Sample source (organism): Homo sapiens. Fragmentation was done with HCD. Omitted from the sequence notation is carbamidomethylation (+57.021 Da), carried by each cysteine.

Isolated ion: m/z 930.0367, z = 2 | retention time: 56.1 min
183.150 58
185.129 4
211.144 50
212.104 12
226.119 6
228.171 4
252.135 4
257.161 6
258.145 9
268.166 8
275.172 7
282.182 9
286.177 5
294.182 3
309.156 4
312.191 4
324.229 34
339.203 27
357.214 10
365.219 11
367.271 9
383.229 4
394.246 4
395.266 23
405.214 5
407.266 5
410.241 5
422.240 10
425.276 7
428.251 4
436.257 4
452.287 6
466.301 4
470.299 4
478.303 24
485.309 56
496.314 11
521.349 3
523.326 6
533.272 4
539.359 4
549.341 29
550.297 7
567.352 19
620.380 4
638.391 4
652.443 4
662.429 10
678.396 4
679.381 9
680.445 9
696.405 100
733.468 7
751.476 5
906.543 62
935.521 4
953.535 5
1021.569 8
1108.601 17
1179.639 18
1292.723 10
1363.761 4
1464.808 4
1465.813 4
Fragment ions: 275.17 y(2), 485.31 y(4), 696.41 y(6), 906.54 y(8), 1021.57 y(9), 1108.60 y(10), 1179.64 y(11), 1292.72 y(12), 1363.76 y(13), 1464.81 y(14), 211.14 b(2), 324.23 b(3), 395.27 b(4), 496.31 b(5), 567.35 b(6), 751.48 b(8), 953.54 b(10), 257.16 y(2)-H2O, 258.15 y(2)-NH3, 679.38 y(6)-NH3, 478.30 b(5)-H2O, 549.34 b(6)-H2O, 662.43 b(7)-H2O, 733.47 b(8)-H2O, 935.52 b(10)-H2O, 183.15 a(2), 367.27 a(4), 539.36 a(6), 185.13 internal LA, 212.10 internal PN, 268.17 internal LAT-H2O, 286.18 internal LAT, 309.16 internal PNP, 339.20 internal PLQ, 357.21 internal LATA, 422.24 internal PIPN, 550.30 internal PNPLQ, 1465.81 y(14) M+1
Shortlist:
1. PILATALASDPIPNPLQK, very high, 99%
PTMs: none; Chemical formula: C85H143N21O25; Mass error: +1.3 ppm; Intensity explained: 84%; Cleavages seen: 12 of 17; Taxon: Homo sapiens; Neutral mass: 1858.059 Da; Residues whose order the peaks leave open: P1-I2, P11-I12, P13-N14, P15-L16, Q17-K18